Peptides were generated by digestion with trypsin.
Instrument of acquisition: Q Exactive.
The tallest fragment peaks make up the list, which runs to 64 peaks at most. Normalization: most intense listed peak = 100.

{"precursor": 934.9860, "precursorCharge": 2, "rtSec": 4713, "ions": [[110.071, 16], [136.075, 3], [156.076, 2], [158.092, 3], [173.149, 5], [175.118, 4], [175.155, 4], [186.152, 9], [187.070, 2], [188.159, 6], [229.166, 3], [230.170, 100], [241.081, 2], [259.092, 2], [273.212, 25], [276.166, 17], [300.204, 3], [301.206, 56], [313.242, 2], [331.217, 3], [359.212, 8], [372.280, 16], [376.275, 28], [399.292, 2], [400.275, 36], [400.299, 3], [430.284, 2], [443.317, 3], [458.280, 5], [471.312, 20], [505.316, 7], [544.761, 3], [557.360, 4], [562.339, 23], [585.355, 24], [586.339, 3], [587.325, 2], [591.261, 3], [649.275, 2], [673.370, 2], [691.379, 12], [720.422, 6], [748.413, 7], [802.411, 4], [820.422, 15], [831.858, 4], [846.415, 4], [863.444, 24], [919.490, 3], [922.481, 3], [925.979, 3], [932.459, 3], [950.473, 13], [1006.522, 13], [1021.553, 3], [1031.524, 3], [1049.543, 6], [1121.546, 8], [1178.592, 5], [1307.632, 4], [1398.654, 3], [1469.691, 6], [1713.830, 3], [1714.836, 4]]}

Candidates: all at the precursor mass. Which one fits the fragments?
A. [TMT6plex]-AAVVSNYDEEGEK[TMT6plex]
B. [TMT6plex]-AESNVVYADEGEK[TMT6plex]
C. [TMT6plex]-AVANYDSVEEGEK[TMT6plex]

Candidate C. b and y ions with a match: 11 for A, 7 for B and 20 for C.

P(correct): 99%
Identified fragments:
* 376.275 = y1
* 505.316 = y2
* 562.339 = y3
* 691.379 = y4
* 820.422 = y5
* 919.490 = y6
* 1006.522 = y7
* 1121.546 = y8
* 1398.654 = y10
* 1469.691 = y11
* 301.206 = b1
* 400.275 = b2
* 471.312 = b3
* 585.355 = b4
* 748.413 = b5
* 863.444 = b6
* 950.473 = b7
* 1049.543 = b8
* 1178.592 = b9
* 1307.632 = b10
* 673.370 = y4-H2O
* 802.411 = y5-H2O
* 846.415 = b6-NH3
* 932.459 = b7-H2O
* 1031.524 = b8-H2O
* 273.212 = a1
* 372.280 = a2
* 443.317 = a3
* 557.360 = a4
* 720.422 = a5
* 922.481 = a7
* 1021.553 = a8
* 925.979 = prec-H2O 2+
* 187.070 = internal EG
* 241.081 = internal EE-H2O
* 259.092 = internal EE
* 136.075 = imm Y
* 230.170 = whole tag